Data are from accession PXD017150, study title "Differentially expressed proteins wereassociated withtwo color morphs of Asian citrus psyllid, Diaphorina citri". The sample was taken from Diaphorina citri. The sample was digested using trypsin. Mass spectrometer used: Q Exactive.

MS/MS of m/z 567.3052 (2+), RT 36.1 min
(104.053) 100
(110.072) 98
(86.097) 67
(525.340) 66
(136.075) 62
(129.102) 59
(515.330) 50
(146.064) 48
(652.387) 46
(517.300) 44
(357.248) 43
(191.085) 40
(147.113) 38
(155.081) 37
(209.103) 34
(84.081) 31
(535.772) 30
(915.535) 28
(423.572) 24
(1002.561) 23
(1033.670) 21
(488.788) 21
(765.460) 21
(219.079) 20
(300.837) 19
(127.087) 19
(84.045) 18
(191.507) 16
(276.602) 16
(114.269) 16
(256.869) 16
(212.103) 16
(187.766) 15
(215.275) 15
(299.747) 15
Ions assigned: 147.11: y1 +K; 357.25: y3 +PL; 525.34: y5 +PA; 915.54: y9; 1002.56: y10 +S; 219.08: b2 +MS; 129.10: y1-H2O; 191.09: a2; 84.08: immonium K-NH3; 86.10: immonium L/I; 104.05: immonium M; 136.08: immonium Y
Best candidate: MSGGLYPAPLK
Estimated confidence: 99%
Modified residues: none
Formula: C52H84N12O14S
Calculated mass: 1132.5951 Da
Error: +0.7 ppm
Matched intensity: 47%
Backbone bonds with an ion: 5 of 10
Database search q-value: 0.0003
Order not shown by the fragments: G3-Y6, P7-A8, P9-L10